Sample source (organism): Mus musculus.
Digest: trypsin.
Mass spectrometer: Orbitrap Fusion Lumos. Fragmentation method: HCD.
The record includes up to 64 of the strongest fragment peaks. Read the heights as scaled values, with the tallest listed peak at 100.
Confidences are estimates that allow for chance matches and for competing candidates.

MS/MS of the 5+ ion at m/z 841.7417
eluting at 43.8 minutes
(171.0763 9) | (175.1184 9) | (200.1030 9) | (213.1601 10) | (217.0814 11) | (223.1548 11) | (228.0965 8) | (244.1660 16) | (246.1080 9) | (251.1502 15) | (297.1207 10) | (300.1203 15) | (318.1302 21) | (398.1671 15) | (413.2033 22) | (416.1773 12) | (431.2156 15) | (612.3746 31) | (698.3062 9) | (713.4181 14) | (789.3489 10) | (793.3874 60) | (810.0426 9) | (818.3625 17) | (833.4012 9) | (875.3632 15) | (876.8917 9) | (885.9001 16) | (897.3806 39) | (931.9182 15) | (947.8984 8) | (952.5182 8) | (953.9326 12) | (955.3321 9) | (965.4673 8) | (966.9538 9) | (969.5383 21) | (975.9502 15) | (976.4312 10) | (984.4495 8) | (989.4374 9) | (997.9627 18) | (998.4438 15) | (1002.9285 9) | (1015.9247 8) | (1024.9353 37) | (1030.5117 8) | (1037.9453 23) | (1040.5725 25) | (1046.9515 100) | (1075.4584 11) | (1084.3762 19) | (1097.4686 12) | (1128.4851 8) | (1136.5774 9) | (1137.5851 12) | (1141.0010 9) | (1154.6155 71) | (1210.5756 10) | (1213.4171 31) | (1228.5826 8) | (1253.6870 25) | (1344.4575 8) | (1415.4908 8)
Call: DLHDDDEDEEMAETADGDSMNVEESSQGSTTSDHLQHK (0.60)
Observed mass: 4203.672 Da
Explained peaks: 1210.5756 [y11] | 885.9001 [y16(2+)] | 955.3321 [b8] | 1084.3762 [b9] | 1213.4171 [b10] | 1344.4575 [b11] | 1415.4908 [b12] | 876.8917 [y16-18(2+)]
Looks chimeric with: SETLVNAQQTPLGTPK (2+), giving 217.0814 [b2] | 244.1660 [y2] | 318.1302 [b3] | 431.2156 [b4] | 612.3746 [y6] | 713.4181 [y7] | 969.5383 [y9] | 1040.5725 [y10] | 1154.6155 [y11] | 1253.6870 [y12]